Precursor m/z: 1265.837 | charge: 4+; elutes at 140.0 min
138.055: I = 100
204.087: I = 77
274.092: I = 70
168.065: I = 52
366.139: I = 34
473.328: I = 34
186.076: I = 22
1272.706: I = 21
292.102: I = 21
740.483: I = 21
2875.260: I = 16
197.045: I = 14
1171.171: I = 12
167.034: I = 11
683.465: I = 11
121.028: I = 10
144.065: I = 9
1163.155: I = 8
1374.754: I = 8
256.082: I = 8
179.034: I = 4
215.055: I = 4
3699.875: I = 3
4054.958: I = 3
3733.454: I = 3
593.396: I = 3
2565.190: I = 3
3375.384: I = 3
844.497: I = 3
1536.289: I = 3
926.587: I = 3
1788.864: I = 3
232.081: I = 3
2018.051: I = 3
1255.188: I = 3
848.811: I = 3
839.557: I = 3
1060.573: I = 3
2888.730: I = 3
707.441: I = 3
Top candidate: (+229.16)-LHINHNNLTESVGPLPK(+229.16) carrying about 2718 Da of N-glycan of unsettled composition, taking the precursor as the M+1 isotope peak, 90%
Marked peaks: oxonium HexNAc fragment at 138.055, oxonium HexNAc fragment at 144.065, oxonium HexNAc-2H2O at 168.065, oxonium HexNAc-H2O at 186.076, oxonium HexNAc at 204.087, oxonium HexHexNAc at 366.139, y2 at 473.328, b3 at 593.396, y4 at 683.465, b4 at 707.441, y5 at 740.483, y6 at 839.557, b5 at 844.497, Y1 3+ at 848.811, y7 at 926.587, Y0 2+ at 1171.171, Y1 2+ at 1272.706, Y4 2+ at 1536.289

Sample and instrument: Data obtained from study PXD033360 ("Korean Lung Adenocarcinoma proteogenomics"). The material is from Homo sapiens. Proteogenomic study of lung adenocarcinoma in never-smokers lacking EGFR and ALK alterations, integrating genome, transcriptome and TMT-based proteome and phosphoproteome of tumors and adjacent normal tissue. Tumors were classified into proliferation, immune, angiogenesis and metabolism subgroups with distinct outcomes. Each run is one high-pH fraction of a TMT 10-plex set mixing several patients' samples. Sample details: material: lung tissue; clinical group: never-smoker lung adenocarcinoma without EGFR or ALK alteration; extract: tryptic peptides, high-pH reversed-phase fraction, global proteome; fraction: 18. Enzyme: trypsin. Spectra from Q Exactive, fragmentation method HCD.